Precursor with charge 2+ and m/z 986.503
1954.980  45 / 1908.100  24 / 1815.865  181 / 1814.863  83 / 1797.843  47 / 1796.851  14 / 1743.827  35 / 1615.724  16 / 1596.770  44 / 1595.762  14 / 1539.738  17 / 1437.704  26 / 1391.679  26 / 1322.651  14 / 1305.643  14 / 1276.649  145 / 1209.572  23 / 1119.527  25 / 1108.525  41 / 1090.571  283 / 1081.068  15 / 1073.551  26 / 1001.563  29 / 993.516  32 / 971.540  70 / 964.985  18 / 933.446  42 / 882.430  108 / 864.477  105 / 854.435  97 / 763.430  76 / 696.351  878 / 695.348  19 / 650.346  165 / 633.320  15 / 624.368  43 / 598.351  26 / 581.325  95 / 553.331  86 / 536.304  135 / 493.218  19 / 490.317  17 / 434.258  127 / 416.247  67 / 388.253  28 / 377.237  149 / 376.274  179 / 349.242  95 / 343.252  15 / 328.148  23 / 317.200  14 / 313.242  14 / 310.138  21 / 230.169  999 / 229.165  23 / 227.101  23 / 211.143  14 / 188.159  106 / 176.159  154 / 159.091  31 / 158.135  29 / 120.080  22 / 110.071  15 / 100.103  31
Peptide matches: {"[TMT6plex]-FGFDWPETLNC[Carbamidomethyl]K[TMT6plex]": 0.99}
Modifications: a TMT 6/10/11-plex tag on the N-terminus, carbamidomethylation on C11 and a TMT 6/10/11-plex tag on K12
Elemental formula: C86[13C]8H136N18[15N]2O24S
Observed mass: 1970.991 Da
Residues whose order the peaks leave open: none
Fragment assignments: {"120.080": "Imm-F", "159.091": "Imm-W", "227.101": "int. PE", "230.169": "intact tag", "310.138": "int. PET-H2O", "328.148": "int. PET", "349.242": "a(1)", "376.274": "y(1)", "377.237": "b(1)", "416.247": "b(2)-H2O", "434.258": "b(2)", "536.304": "y(2)", "553.331": "a(3)", "581.325": "b(3)", "633.320": "y(3)-NH3", "650.346": "y(3)", "696.351": "b(4)", "763.430": "y(4)", "854.435": "a(5)", "864.477": "y(5)", "882.430": "b(5)", "993.516": "y(6)", "1073.551": "y(7)-NH3", "1090.571": "y(7)", "1108.525": "b(7)", "1209.572": "b(8)", "1276.649": "y(8)", "1322.651": "b(9)", "1391.679": "y(9)", "1595.762": "y(11)"}

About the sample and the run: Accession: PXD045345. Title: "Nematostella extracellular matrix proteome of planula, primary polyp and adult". The specimen is from Nematostella vectensis. Conditions of this sample: material: decellularized mesoglea (extracellular matrix). Protease: trypsin. Spectra from Q Exactive.